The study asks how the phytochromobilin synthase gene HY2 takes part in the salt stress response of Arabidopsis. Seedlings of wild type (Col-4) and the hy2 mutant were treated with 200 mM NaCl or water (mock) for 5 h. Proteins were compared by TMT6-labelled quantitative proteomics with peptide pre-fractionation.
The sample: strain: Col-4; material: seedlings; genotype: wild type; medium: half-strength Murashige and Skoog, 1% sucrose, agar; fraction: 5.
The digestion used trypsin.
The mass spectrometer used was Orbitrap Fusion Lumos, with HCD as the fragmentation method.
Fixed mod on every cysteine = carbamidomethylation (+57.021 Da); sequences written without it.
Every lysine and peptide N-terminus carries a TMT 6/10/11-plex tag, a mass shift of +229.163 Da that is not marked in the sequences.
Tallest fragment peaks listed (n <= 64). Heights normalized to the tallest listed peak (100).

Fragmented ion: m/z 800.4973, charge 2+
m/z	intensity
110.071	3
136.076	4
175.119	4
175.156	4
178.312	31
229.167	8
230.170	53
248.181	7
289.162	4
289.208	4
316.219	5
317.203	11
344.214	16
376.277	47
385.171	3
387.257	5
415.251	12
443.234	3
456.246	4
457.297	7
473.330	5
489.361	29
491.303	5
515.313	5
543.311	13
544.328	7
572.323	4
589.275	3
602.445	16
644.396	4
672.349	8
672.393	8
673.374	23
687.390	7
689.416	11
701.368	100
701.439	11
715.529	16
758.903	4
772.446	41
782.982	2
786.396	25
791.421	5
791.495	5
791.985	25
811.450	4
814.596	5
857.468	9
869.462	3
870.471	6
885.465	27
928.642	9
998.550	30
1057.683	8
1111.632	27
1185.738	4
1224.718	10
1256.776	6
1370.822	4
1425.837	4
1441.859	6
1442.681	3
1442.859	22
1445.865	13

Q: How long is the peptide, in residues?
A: 10 residues long.

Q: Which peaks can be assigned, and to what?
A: 230.170 -> tag ion, 316.219 -> a1, 344.214 -> b1, 376.277 -> y1, 387.257 -> a2, 415.251 -> b2, 456.246 -> ENVL internal, 489.361 -> y2, 515.313 -> a3, 543.311 -> b3, 602.445 -> y3, 672.349 -> b4, 715.529 -> y4, 786.396 -> b5, 791.495 -> p-H2O++, 791.985 -> p-NH3++, 814.596 -> y5, 857.468 -> a6, 885.465 -> b6, 928.642 -> y6, 998.550 -> b7, 1057.683 -> y7, 1111.632 -> b8, 1185.738 -> y8, 1224.718 -> b9, 1256.776 -> y9

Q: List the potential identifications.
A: NAQENVLILK
Confidence: 0.99
Could also be: none

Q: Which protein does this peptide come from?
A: Protein REDUCED CHLOROPLAST COVERAGE 1 (REC1, F4HS99), residues 638 to 647; it is shared, with other genes numbering 4.

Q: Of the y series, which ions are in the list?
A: y1, y2, y3, y4, y5, y6, y7, y8 and y9.

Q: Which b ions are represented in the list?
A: b1, b2, b3, b4, b5, b6, b7, b8 and b9.